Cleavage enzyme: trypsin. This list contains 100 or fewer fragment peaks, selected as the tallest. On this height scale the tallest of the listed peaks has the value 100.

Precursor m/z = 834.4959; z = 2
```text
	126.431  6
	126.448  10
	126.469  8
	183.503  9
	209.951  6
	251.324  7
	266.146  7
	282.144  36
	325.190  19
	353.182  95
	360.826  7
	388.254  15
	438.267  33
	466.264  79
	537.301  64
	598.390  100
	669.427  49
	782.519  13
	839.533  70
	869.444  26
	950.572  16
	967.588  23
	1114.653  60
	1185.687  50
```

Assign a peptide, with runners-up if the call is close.
QGIALAFQGIAPLLQK
How sure: 99%

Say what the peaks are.
b3-NH3 282.14, b4-NH3 353.18, y3 388.25, b5-NH3 466.26, b6-NH3 537.30, y5 598.39, y6 669.43, y8 839.53, b9-NH3 869.44, y9-NH3 950.57, y9 967.59, y10 1114.65, y11 1185.69